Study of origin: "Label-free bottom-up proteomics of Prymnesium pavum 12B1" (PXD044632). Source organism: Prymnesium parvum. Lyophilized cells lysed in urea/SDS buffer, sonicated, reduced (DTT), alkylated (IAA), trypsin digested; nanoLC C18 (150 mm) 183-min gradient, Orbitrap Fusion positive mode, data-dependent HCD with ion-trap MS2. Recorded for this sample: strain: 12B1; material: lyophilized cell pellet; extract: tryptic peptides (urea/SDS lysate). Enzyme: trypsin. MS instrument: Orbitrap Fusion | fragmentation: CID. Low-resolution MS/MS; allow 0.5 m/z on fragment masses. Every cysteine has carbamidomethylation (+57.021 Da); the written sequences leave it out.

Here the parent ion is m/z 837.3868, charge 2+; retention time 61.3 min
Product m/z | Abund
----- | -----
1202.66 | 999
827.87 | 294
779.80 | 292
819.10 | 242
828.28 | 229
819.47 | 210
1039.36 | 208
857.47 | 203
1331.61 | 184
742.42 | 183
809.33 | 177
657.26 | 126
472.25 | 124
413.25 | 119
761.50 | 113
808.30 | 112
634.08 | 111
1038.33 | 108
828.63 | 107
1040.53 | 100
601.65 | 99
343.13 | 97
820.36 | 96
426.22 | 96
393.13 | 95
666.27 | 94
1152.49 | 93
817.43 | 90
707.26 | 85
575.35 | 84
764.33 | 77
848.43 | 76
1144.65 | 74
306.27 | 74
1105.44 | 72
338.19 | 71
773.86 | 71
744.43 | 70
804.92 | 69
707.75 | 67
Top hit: DAGVEPTFDTEVTHR, high, 99%
PTMs: none; Elemental formula: C71H108N20O27; Calculated monoisotopic mass: 1672.7693 Da; Mass error: -6.1 ppm; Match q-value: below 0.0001; Species: Prymnesium parvum; Residues whose order the peaks leave open: D1-A2, G3-V4, T7-F8, T10-V12, T13-R15
Matched peaks: 343.13 b4; 413.25 y3; 472.25 b5; 666.27 y11++; 742.42 y6; 744.43 y13++; 817.43 b8; 828.28 parent-H2O++; 857.47 y7; 1105.44 y9; 1144.65 b11-H2O; 1202.66 y10; 1331.61 y11